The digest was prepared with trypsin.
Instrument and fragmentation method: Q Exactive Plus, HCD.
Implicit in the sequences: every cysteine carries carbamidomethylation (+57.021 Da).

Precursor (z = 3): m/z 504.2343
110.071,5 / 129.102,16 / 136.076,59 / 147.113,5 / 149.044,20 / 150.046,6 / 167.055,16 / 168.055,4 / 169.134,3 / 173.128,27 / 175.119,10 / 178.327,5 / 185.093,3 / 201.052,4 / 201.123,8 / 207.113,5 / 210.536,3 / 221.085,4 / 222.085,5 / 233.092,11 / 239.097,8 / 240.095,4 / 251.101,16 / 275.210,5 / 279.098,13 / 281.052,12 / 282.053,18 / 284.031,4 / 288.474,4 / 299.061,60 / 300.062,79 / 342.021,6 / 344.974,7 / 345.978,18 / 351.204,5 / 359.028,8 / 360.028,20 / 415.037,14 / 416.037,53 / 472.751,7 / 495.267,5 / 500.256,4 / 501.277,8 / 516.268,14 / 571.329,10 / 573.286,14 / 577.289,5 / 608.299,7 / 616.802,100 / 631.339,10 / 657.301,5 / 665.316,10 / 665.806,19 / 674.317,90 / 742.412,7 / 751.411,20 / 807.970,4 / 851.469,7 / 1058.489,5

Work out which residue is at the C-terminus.
Arginine, written R.

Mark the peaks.
y1 +R (175.12), y5++ (351.20), y8++ +GGE (472.75), y9++ +S (516.27), y10++ +N (573.29), y11++ +S (616.80), y12++ +D (674.32), b2 +YD (279.10), y12-H2O++ (665.32), y12-NH3++ (665.81), a2 (251.10), immonium Y (136.08)

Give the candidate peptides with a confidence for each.
#1 YDSNSGGEREIQR, probability 99%

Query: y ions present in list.
y1, y5, y8, y9, y10, y11 and y12.

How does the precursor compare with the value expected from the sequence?
Theoretical m/z = 504.2342, thus error = +0.2 ppm.

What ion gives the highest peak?
The signal at m/z 616.802 corresponds to y11++, namely the last 11 residues (SNSGGEREIQR), charge 2+.